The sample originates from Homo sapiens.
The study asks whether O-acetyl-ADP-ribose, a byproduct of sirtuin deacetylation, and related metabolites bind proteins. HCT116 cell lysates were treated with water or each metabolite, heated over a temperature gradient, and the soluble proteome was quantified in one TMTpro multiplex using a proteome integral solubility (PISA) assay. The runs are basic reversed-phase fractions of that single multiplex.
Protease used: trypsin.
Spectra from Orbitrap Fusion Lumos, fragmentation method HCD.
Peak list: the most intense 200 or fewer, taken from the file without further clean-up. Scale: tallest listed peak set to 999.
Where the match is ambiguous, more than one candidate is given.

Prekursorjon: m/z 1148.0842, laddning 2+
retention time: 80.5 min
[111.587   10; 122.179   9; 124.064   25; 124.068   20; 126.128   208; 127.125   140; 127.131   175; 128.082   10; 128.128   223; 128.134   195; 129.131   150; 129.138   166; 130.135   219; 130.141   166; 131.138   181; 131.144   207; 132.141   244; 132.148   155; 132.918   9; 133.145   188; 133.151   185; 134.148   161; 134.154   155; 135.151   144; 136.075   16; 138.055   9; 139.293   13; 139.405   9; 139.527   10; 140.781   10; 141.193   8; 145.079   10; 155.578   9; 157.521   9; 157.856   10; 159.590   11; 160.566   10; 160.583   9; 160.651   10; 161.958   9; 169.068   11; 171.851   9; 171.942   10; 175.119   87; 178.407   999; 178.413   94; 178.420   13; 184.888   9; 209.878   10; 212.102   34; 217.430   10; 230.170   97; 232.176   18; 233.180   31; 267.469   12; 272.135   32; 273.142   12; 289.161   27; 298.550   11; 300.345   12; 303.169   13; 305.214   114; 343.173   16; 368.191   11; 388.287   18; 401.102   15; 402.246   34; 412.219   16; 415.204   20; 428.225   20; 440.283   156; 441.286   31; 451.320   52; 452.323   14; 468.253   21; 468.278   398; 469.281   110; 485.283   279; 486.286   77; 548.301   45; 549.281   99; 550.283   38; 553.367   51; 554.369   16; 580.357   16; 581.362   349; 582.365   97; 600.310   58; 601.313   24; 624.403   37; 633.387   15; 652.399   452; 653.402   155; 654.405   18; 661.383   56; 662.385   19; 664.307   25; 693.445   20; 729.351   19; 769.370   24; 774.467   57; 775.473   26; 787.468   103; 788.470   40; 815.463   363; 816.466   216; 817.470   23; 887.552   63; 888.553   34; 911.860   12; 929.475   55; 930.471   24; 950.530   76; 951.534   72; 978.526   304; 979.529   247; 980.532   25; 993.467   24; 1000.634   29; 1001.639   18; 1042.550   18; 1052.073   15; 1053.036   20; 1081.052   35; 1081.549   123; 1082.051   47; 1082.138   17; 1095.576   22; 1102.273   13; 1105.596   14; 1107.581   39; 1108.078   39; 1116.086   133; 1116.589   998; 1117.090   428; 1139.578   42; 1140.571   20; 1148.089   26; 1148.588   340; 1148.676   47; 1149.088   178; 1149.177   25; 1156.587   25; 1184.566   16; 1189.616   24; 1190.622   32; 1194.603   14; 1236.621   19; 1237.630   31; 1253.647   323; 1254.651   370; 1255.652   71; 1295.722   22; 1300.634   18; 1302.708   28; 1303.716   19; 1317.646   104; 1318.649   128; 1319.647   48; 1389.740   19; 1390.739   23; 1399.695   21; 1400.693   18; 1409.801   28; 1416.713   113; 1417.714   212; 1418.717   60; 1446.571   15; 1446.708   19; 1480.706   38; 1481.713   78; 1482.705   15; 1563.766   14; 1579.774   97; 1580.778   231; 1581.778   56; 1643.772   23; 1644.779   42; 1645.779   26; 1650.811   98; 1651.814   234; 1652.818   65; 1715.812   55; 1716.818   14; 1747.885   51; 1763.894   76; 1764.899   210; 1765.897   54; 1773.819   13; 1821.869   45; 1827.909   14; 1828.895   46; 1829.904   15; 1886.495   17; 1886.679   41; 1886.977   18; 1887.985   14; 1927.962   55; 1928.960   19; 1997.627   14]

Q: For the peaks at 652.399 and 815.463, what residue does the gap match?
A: Taking the difference yields 163.064, in agreement with tyrosine (Y), residue mass 163.063.

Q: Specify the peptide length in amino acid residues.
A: It contains 16 residues.

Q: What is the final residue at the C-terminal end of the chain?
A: Arginine, written R.

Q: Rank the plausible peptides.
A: {"(tmtpro)-YLAYYPNLSLEDM(ox)LNR": "99%"}

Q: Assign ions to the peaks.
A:
mz,ion
175.12,y1
289.16,y2
402.25,y3
549.28,y4
664.31,y5
993.47,y8
1317.65,y11
1480.71,y12
1643.77,y13
1827.91,y15
468.28,b1
581.36,b2
652.40,b3
815.46,b4
978.53,b5
1189.62,b7
1302.71,b8
1389.74,b9
272.14,y2-NH3
485.28,y4-CH4SO
600.31,y5-CH4SO
729.35,y6-CH4SO
929.48,y8-CH4SO
1042.55,y9-CH4SO
1253.65,y11-CH4SO
1416.71,y12-CH4SO
1579.77,y13-CH4SO
1650.81,y14-CH4SO
1763.89,y15-CH4SO
440.28,a1
553.37,a2
624.40,a3
787.47,a4
950.53,a5
1116.09,p-CH4SO++
1139.58,p-NH3++
1148.09,p++
412.22,int. PNLS
136.08,imm(Y)
305.21,tag ion
126.13,reporter
127.13,reporter
127.13,reporter
128.13,reporter
128.13,reporter
129.13,reporter
129.14,reporter
130.14,reporter
130.14,reporter
131.14,reporter
131.14,reporter
132.14,reporter
132.15,reporter
133.15,reporter
133.15,reporter
134.15,reporter
134.15,reporter
135.15,reporter
441.29,a1 isotope
469.28,b1 isotope
486.29,y4-CH4SO isotope
550.28,y4 isotope
554.37,a2 isotope
582.37,b2 isotope
601.31,y5-CH4SO isotope
653.40,b3 isotope
654.41,b3 2nd isotope
788.47,a4 isotope
816.47,b4 isotope
817.47,b4 2nd isotope
930.47,y8-CH4SO isotope
951.53,a5 isotope
979.53,b5 isotope
980.53,b5 2nd isotope
1190.62,b7 isotope
1254.65,y11-CH4SO isotope
1255.65,y11-CH4SO 2nd isotope
1303.72,b8 isotope
1318.65,y11 isotope
1319.65,y11 2nd isotope
1390.74,b9 isotope
1644.78,y13 isotope
1645.78,y13 2nd isotope

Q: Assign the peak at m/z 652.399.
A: Identity of m/z 652.399: b3 - the first 3 residues (YLA), charge 1+.

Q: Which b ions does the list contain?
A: b1, b2, b3, b4, b5, b7, b8 and b9.